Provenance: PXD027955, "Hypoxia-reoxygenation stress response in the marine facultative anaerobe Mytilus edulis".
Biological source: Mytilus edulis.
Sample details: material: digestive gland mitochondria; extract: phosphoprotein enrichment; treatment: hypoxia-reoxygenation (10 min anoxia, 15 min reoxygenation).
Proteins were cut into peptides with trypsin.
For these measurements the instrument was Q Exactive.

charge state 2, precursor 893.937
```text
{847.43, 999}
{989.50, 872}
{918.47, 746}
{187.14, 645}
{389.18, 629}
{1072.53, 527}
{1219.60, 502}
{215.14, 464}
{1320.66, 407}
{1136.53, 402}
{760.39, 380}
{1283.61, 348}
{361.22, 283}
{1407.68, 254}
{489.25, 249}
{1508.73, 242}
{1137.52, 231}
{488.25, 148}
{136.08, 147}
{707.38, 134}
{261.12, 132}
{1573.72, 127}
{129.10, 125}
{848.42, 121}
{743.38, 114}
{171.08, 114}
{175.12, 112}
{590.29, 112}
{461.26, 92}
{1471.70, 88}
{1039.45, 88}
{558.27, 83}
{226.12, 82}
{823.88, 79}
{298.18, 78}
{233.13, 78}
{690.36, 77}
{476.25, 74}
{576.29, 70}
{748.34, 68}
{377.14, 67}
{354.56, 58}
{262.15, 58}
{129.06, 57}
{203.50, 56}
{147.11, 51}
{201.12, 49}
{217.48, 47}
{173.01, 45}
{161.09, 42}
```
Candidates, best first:
#1 TITSTFM(+15.99)AASGLNDVSR, probability 0.99
Modified residues: oxidation on M7
Chemical formula: C74H123N21O28S
Monoisotopic mass: 1785.8567 Da
Backbone bonds with an ion: 13 of 16
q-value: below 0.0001
Observed mass: 1785.859 Da
Identified fragments:
mz,ion
175.12,y1
187.14,a2
215.14,b2
262.15,y2
298.18,b3-H2O
361.22,y3
476.25,y4
590.29,y5
760.39,y7
847.43,y8
918.47,y9
989.50,y10
1136.53,y11
1219.60,y12-CH4SO
1283.61,y12
1320.66,y13-CH4SO
1407.68,y14-CH4SO
1471.70,y14
1508.73,y15-CH4SO